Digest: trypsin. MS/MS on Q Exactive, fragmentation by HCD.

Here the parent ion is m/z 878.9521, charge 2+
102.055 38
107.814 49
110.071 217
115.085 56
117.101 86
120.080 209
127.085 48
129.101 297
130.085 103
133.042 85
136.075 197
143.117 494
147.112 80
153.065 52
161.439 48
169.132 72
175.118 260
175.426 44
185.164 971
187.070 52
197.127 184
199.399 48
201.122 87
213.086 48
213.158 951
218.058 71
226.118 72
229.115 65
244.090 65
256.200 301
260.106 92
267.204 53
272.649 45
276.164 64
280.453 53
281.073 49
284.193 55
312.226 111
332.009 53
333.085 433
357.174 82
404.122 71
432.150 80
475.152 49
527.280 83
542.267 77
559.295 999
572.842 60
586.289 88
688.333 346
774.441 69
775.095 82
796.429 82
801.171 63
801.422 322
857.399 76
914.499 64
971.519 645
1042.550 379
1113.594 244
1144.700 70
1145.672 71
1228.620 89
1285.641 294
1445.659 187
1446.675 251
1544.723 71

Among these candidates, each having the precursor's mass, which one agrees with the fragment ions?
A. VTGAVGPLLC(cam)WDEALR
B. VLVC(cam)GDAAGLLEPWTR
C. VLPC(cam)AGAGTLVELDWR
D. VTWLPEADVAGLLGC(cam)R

Candidate B.

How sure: secure
Marked peaks: 559.295 y4, 185.164 a2, 213.158 b2, 971.519 y8, 333.085 int C(cam)GD, 1042.550 y9, 688.333 y5, 801.422 y6, 1285.641 y12, 175.118 y1, 1113.594 y10, 1445.659 y13, 312.226 b3, 260.106 int VC(cam), 1228.620 y11, 133.042 imm(C(cam)), 432.150 int VC(cam)GD, 542.267 y4-NH3, 218.058 int C(cam)G, 1544.723 y14, 404.122 int C(cam)GDA, 244.090 int GDA, 276.164 y2, 914.499 y7, 284.193 int GLL, 187.070 int DA, 102.055 imm(E)